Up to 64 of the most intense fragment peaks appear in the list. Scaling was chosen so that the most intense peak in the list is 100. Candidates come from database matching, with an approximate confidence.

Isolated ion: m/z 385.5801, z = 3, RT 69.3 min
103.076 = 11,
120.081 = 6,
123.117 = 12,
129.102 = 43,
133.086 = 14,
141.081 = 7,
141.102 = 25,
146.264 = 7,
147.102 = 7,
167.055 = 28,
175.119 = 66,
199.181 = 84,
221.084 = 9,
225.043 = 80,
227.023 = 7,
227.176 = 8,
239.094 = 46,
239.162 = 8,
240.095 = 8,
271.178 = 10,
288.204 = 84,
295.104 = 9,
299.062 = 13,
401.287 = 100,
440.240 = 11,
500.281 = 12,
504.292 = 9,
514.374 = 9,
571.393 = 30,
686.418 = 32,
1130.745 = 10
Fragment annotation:
mz,ion
175.119,y1
199.181,a2
227.176,b2
271.178,y2-NH3
288.204,y2
401.287,y3
514.374,y4
571.393,y5
686.418,y6
Top hit: LIK[GG]DGLIIR (high, 99%)
Elemental formula: C52H95N15O14; Calculated mass: 1153.7183 Da; Precursor error: +0.2 ppm; Matched intensity: 53%; Cleavages seen: 7 of 8; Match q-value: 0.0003; Protein: Large ribosomal subunit protein eL19 (RPL19, P84098); Residues: 44-52; Measured neutral mass: 1153.718 Da

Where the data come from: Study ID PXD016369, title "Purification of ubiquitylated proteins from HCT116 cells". Sample: Homo sapiens. Recorded for this sample: strain: HCT116; material: cells; health: colon carcinoma; treatment: untreated; dose: 0 M; time: 0 min; extract: di-Gly peptide enrichment of TUBE-captured ubiquitylated proteins. Digestion: trypsin. The instrument was Q Exactive.